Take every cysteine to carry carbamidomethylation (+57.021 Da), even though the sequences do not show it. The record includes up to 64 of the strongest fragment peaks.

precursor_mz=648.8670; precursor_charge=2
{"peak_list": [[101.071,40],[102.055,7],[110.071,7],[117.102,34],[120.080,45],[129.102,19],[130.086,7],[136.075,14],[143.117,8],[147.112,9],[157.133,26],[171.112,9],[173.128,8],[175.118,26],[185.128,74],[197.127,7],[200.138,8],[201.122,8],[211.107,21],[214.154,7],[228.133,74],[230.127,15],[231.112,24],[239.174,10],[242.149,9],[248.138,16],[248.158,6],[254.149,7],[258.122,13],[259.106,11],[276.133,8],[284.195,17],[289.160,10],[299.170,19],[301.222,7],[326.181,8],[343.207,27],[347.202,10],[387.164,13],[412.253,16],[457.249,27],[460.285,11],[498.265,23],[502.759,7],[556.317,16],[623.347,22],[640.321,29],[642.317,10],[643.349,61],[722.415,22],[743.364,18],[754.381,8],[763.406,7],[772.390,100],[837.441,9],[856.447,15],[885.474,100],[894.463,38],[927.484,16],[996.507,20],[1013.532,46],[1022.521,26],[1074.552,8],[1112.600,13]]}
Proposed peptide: LAVQLESVNPAR
Reliability: 0.99
Not ruled out: -
Mods: none
Elemental formula: C56H97N17O18
Precursor mass error: -0.2 ppm
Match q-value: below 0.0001
From protein: protein-serine/threonine phosphatase (SSH3, A0A671WYH6)
Protein positions: 91-102
Organism: Sparus aurata
Precursor neutral mass: 1295.719 Da
Order not fixed by the main ion series: L1-A2, P10-A11
Assigned peaks:
175.12 y1
343.21 y3
457.25 y4
556.32 y5
643.35 y6
772.39 y7
885.47 y8
1013.53 y9
1112.60 y10
185.13 b2
284.20 b3
412.25 b4
326.18 y3-NH3
754.38 y7-H2O
996.51 y9-NH3
498.27 y9-H2O^2+
157.13 a2
143.12 AV-CO internal
171.11 AV internal
200.14 VQ-CO internal
214.15 QL-CO internal
228.13 VQ internal
242.15 QL internal
299.17 AVQ internal
101.07 immonium Q
102.06 immonium E
Apparently also in the isolation window: QFQGDVYLTAR (2+, m/z 649.33): b2 276.13, y3 347.20, y4 460.29, y5 623.35, y6 722.42, y7 837.44, y8 894.46, y9 1022.52

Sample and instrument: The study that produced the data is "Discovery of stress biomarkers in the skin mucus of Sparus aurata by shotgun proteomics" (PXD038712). Sample origin: Sparus aurata. Experimental condition: material: skin mucus; treatment: repeated net-handling. Proteolytic enzyme: trypsin. Instrument used: Q Exactive.